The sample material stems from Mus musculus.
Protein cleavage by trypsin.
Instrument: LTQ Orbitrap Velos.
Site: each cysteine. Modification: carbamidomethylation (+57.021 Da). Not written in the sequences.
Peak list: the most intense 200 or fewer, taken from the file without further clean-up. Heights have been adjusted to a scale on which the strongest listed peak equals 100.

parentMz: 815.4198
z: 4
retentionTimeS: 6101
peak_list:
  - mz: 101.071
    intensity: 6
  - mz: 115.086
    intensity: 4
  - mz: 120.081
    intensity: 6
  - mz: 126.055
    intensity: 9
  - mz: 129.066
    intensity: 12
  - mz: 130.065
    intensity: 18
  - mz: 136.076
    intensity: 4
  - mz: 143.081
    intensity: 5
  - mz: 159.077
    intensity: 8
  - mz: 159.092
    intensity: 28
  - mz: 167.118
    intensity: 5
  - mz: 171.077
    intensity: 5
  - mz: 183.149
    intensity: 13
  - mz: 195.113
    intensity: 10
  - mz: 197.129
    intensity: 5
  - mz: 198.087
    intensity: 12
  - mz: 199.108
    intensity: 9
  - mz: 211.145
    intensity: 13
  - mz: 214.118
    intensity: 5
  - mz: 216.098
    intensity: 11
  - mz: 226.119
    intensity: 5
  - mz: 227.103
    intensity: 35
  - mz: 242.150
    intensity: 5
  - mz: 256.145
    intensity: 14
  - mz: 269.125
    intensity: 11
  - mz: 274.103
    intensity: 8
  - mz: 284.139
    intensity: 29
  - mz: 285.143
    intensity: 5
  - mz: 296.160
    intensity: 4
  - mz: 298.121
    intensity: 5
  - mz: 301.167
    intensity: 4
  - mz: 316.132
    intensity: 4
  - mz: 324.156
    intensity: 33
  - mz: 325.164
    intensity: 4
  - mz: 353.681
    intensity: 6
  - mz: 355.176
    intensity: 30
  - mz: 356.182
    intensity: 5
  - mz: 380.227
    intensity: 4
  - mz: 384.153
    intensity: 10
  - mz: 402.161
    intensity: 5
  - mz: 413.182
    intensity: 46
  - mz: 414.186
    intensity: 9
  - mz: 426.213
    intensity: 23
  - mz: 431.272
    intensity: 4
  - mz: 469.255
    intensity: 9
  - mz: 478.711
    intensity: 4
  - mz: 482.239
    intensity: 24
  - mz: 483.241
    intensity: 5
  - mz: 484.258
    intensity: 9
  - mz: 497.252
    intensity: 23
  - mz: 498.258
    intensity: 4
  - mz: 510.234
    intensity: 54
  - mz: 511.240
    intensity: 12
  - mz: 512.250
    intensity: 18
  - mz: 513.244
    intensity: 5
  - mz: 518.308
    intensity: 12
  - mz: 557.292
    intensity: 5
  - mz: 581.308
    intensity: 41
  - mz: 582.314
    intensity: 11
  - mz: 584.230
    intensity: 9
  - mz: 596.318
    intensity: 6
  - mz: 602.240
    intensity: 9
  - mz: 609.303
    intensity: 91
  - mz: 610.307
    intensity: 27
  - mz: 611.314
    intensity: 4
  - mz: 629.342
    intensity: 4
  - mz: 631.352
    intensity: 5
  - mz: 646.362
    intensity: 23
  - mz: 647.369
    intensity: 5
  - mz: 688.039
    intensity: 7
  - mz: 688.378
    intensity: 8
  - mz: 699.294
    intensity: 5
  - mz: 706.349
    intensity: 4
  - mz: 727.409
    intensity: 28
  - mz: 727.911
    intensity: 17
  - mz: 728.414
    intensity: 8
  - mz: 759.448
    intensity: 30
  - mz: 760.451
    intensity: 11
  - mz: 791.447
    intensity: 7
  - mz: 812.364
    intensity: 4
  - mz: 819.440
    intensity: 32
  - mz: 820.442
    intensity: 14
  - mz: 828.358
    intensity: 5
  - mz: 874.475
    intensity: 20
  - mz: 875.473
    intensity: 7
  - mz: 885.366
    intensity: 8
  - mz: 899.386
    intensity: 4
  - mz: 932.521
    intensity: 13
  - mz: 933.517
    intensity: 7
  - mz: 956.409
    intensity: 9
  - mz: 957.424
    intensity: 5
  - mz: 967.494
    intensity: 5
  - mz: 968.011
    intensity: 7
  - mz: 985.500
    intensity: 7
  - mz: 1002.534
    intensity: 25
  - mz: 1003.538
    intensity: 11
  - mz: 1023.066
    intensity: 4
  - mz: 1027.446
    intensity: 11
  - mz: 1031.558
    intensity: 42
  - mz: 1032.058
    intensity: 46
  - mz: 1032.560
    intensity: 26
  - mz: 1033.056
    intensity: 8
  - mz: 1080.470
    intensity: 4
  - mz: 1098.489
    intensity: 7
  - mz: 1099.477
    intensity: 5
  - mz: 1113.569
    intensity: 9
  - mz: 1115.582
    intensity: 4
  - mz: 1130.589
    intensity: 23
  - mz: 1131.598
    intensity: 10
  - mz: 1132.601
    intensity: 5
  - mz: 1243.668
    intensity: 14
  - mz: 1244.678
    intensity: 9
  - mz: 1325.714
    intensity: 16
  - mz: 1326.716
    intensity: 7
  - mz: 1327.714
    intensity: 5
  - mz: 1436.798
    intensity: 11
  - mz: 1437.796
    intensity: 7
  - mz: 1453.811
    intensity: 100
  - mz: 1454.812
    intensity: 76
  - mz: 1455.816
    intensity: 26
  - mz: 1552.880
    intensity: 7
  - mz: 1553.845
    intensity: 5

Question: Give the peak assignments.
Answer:
mz,ion
431.272,y3
518.308,y4
646.362,y5
759.448,y6
380.227,y6^2
874.475,y7
1002.534,y8
1130.589,y9
1243.668,y10
1453.811,y12
727.409,y12^2
1552.880,y13
1031.558,y17^2
688.039,y17^3
129.066,b2
216.098,b3
402.161,b5
602.240,b7
699.294,b8
885.366,b9
956.409,b10
1027.446,b11
1098.489,b12
629.342,y5-NH3
985.500,y8-NH3
1113.569,y9-NH3
557.292,y9-NH3^2
1436.798,y12-NH3
198.087,b3-H2O
269.125,b4-H2O
384.153,b5-H2O
584.230,b7-H2O
1080.470,b12-H2O
101.071,a2
115.086,AA-CO internal
143.081,AA internal
159.077,AS internal
167.118,PP-CO internal
183.149,PI-CO internal
195.113,PP internal
197.129,VP internal
199.108,EP-CO internal
211.145,PI internal
214.118,AAA internal
227.103,EP internal
242.150,IQ internal
256.145,PW-CO internal
274.103,SAD internal
284.139,PW internal
324.156,PPE internal
355.176,PWA internal
413.182,EPW internal
426.213,PWAA internal
497.252,PWAAA internal
510.234,PPEW internal
512.250,PEWV internal
596.318,PWAAAV internal
609.303,PPEWV internal
159.092,imm W
285.143,PW internal+i
356.182,PWA internal+i
414.186,EPW internal+i
498.258,PWAAA internal+i
511.240,PPEW internal+i
610.307,PPEWV internal+i
611.314,PPEWV internal+2i
647.369,y5+i
688.378,y17^3+i
727.911,y12^2+i
728.414,y12^2+2i
760.451,y6+i
875.473,y7+i
1003.538,y8+i
1032.058,y17^2+i
1032.560,y17^2+2i
1033.056,y17^2+3i
1131.598,y9+i
1132.601,y9+2i
1244.678,y10+i
1437.796,y12-NH3+i
1454.812,y12+i
1455.816,y12+2i

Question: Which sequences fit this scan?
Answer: GASADAEPWAAAVPPEWVPIIQQDIQSQRK 99%